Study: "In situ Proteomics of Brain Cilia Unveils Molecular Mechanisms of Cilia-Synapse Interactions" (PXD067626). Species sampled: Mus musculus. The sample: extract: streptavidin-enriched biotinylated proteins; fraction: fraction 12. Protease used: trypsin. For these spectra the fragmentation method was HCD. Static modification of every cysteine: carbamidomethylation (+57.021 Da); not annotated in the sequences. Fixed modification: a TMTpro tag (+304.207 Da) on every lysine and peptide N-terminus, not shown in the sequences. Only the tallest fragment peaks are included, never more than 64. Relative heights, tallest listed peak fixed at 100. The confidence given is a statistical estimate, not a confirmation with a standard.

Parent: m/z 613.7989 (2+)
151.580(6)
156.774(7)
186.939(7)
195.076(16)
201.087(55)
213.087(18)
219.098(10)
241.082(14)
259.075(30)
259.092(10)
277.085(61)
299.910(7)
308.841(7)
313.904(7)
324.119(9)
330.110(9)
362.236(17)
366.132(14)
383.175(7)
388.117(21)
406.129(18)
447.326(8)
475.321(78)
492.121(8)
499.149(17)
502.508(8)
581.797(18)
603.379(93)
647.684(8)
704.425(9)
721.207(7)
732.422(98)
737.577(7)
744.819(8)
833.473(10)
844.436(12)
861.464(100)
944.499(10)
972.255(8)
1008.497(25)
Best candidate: GIQEEM(ox)EA (prob. 0.99)
Chemical formula: C44[13C]7H84N10[15N]2O20S
Bond coverage: 6 of 7
Protein match: Dihydropyrimidinase-related protein 2 (Dpysl2, O08553)
Residues: 147-154
Cleavage: one end was not made by the enzyme
Residues the ladder does not order: E7-A8
Identified fragments: 201.09 (y(2)-H2O) | 219.10 (y(2)) | 241.08 (EE-H2O internal) | 259.08 (EM(ox)-H2O internal) | 259.09 (EE internal) | 277.09 (EM(ox) internal) | 362.24 (b(1)) | 366.13 (y(3)) | 388.12 (EEM(ox)-H2O internal) | 406.13 (EEM(ox) internal) | 447.33 (a(2)) | 475.32 (b(2)) | 581.80 (prec-CH4SO++) | 603.38 (b(3)) | 704.43 (a(4)) | 732.42 (b(4)) | 833.47 (a(5)) | 844.44 (b(5)-NH3) | 861.46 (b(5)) | 944.50 (b(6)-CH4SO) | 1008.50 (b(6))